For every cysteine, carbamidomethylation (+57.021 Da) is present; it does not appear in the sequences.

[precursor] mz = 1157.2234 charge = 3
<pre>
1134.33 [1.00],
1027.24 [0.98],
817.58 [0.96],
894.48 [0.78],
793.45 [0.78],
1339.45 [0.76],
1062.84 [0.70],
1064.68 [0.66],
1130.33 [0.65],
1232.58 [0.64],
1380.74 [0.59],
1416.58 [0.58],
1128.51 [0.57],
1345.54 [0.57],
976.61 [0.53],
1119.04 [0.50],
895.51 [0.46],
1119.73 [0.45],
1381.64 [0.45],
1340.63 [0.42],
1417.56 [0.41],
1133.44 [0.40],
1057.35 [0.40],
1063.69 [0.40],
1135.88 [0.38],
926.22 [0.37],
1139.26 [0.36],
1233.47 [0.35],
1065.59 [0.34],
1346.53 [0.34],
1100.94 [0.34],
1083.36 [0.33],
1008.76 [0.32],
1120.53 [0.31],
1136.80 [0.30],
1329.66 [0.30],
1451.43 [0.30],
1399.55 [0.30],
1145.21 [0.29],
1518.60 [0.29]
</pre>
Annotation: {"y(7)+": 793.45, "y(16)++": 817.58, "y(8)+": 894.48, "y(8)+ M+1": 895.51, "y(18)++": 926.22, "y(19)++": 976.61, "y(20)++": 1027.24, "y(21)++": 1062.84, "y(10)+": 1064.68, "y(10)+ M+1": 1065.59, "y(22)++": 1119.04, "b(9)+": 1133.44, "b(21)++": 1139.26, "b(10)+": 1232.58, "b(10)+ M+1": 1233.47, "b(11)+": 1345.54, "b(11)+ M+1": 1346.53, "y(13)+": 1380.74, "y(13)+ M+1": 1381.64, "b(12)-NH3+": 1399.55, "b(12)+": 1416.58, "b(12)+ M+1": 1417.56, "b(27)-H2O++": 1451.43}
Sequences that fit:
  FDFQGTCNYVLATTGCPGVSTQGLTPFTVTTK as its M+1 isotope (confidence 0.50)
  FDFQGTCN[Deamidated]YVLATTGCPGVSTQGLTPFTVTTK (confidence 0.20)
  FDFQ[Deamidated]GTCNYVLATTGCPGVSTQGLTPFTVTTK (confidence 0.15)
  something unlisted (confidence 0.15)
Precursor neutral mass: 3468.648 Da (M+1 peak)

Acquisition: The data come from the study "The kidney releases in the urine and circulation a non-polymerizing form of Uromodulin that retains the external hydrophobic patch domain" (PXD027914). The sample was prepared from Homo sapiens. Sample details: method: Orbitrap Fusion Lumos, trypsin digest, CID. Enzymatic digestion was performed using trypsin. Method used for fragmentation: CID. Expect fragment mass errors of up to 0.5 m/z.